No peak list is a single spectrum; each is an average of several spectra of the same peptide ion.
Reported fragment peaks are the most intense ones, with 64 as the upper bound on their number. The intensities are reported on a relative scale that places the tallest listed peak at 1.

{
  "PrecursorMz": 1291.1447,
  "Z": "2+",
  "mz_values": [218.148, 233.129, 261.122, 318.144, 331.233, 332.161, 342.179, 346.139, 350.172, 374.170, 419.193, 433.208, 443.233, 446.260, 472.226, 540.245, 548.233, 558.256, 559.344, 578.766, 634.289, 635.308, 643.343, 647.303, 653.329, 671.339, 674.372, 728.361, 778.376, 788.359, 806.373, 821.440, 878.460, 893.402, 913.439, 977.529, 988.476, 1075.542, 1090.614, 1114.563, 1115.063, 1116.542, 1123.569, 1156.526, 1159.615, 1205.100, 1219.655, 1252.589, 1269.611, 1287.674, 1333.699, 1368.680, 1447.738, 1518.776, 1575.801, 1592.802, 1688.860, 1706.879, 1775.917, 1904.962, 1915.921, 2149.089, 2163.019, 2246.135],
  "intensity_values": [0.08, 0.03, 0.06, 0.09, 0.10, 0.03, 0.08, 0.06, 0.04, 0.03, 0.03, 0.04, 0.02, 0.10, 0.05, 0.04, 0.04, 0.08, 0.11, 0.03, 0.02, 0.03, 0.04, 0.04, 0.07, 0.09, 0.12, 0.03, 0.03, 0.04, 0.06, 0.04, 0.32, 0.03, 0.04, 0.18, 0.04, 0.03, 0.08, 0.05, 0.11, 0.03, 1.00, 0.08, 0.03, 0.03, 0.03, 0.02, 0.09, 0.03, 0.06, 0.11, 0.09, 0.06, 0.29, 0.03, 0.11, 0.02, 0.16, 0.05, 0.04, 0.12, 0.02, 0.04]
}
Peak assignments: 218.148 is y2+; 331.233 is y3+; 446.260 is y4+; 559.344 is y5+; 674.372 is y6+; 821.440 is y7+; 878.460 is y8+; 977.529 is y9+; 1090.614 is y10+; 1219.655 is y11+; 1333.699 is y12+; 1447.738 is y13+; 1518.776 is y14+; 1575.801 is y15+; 1775.917 is y17+; 1904.962 is y18+; 2149.089 is y20+; 2246.135 is y21+; 1123.569 is y21++; 1205.100 is y22++; 433.208 is b4+; 806.373 is b7+; 893.402 is b8+; 1114.563 is y21-H2O++; 1115.063 is y21-NH3++; 318.144 is b3-H2O+; 788.359 is b7-H2O+; 988.476 is b9-H2O+; 1116.542 is b11-H2O+; 778.376 is a7+; 233.129 is int YP-CO; 261.122 is int YP; 342.179 is int PPF; 374.170 is int PFE; 419.193 is int VGFD; 558.256 is int PPFES; 671.339 is int PPFESI
Peptide call: ATYPPFESIGANNEIVGFDIDLAK, confident
Mods: none; Formula: C118H177N27O38; Cleavages seen: 20 of 23; Taxon: Escherichia coli

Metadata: The analysed material came from Escherichia coli. For these spectra the fragmentation method was HCD.